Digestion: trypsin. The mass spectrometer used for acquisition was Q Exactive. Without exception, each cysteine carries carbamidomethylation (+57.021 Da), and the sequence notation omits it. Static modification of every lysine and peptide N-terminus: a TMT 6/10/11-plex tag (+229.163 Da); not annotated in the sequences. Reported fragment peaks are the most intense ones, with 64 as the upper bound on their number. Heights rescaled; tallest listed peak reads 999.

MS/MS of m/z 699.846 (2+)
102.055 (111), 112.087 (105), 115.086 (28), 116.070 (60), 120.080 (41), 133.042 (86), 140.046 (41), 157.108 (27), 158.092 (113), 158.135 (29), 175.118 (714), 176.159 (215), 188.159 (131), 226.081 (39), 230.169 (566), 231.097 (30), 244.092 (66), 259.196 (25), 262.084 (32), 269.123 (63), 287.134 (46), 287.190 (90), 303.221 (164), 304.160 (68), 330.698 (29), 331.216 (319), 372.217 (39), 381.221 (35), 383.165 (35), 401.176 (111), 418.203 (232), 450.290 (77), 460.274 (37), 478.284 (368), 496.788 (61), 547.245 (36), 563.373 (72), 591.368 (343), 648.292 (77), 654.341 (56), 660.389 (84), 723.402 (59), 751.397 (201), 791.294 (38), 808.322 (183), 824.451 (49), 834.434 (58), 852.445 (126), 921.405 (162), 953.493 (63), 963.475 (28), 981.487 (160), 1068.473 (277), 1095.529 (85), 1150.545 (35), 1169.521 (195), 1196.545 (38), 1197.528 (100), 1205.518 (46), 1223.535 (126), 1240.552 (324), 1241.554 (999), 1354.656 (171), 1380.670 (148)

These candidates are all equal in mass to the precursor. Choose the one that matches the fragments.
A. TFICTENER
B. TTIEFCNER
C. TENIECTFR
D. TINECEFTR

TFICTENER, listed as A.

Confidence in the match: very high, 99%
Ions assigned:
m/z 102.055: imm(E)
m/z 112.087: imm(R-NH3)
m/z 120.080: imm(F)
m/z 133.042: imm(C(cam))
m/z 157.108: y1-H2O
m/z 158.092: y1-NH3
m/z 175.118: y1
m/z 226.081: internal-EN-H2O
m/z 230.169: tag ion
m/z 231.097: internal-TE
m/z 244.092: internal-EN
m/z 262.084: internal-CT
m/z 287.134: y2-NH3
m/z 303.221: a1
m/z 304.160: y2
m/z 331.216: b1
m/z 401.176: y3-NH3
m/z 418.203: y3
m/z 450.290: a2
m/z 460.274: b2-H2O
m/z 478.284: b2
m/z 547.245: y4
m/z 563.373: a3
m/z 591.368: b3
m/z 648.292: y5
m/z 723.402: a4
m/z 751.397: b4
m/z 791.294: y6-NH3
m/z 808.322: y6
m/z 824.451: a5
m/z 834.434: b5-H2O
m/z 852.445: b5
m/z 921.405: y7
m/z 953.493: a6
m/z 963.475: b6-H2O
m/z 981.487: b6
m/z 1068.473: y8
m/z 1095.529: b7